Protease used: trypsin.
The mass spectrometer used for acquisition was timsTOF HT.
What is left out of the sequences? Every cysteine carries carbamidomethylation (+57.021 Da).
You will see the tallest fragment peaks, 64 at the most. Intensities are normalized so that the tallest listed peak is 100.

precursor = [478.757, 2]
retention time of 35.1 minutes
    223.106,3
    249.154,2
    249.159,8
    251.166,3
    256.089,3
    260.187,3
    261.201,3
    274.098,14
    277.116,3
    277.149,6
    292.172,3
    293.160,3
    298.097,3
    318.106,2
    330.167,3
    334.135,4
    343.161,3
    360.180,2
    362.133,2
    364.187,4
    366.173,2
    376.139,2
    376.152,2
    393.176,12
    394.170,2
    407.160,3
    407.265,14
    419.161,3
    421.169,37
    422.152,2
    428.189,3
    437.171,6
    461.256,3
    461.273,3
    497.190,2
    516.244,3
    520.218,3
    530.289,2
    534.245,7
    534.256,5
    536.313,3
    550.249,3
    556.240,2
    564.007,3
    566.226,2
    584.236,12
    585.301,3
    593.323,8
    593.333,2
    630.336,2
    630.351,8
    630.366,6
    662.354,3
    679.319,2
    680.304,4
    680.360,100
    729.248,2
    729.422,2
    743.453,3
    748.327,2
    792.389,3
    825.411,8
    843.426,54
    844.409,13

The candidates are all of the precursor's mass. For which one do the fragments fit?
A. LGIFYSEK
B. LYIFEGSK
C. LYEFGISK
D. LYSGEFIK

LYSGEFIK, listed as D.

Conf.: secure, 99%
Peaks accounted for: 249.159 is a2, 277.116 is internal-EF, 364.187 is b3, 407.265 is y3, 437.171 is internal-YSGE, 536.313 is y4, 550.249 is b5, 593.333 is y5, 662.354 is y6-H2O, 679.319 is b6-H2O, 680.360 is y6, 792.389 is b7-H2O, 825.411 is y7-H2O, 843.426 is y7